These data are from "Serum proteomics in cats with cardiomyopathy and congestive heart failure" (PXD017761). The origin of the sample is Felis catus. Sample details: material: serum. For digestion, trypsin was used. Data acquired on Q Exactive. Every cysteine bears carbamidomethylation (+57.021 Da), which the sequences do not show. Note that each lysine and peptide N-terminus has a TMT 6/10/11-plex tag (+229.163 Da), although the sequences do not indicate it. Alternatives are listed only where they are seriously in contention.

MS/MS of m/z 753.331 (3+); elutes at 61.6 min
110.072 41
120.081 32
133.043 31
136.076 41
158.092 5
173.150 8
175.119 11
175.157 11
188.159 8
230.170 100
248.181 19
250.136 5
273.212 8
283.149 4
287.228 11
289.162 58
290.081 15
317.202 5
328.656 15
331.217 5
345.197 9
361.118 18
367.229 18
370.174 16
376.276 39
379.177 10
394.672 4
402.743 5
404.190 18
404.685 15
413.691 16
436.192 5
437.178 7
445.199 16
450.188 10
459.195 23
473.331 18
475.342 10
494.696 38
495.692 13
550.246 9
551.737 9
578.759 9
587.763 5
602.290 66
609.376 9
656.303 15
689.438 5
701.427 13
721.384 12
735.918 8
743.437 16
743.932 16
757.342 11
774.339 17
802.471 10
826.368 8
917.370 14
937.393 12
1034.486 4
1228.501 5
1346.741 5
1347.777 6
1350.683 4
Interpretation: HCETCISGFYGDPTN[+0.9840]GGR - 99%
PTMs: deamidation on N15
Explained intensity: 58%
Species: Felis catus
Precursor neutral mass: 2256.971 Da
Order not shown by the fragments: C2-E3, I6-G8, G11-D12, P13-T14
What each peak is: imm(H) 110.072, imm(F) 120.081, imm(C(cam)) 133.043, imm(Y) 136.076, y1-NH3 158.092, y1 175.119, intact tag 230.170, y3 289.162, int CE 290.081, b3 2+ 328.656, b1 367.229, b4-H2O 2+ 370.174, b4 2+ 379.177, y4 404.190, b5-H2O 2+ 450.188, b5 2+ 459.195, b7-H2O 2+ 550.246, b8-H2O 2+ 578.759, b8 2+ 587.763, y6 602.290, b3 656.303, b4 757.342, y8 774.339, b5 917.370, y9 937.393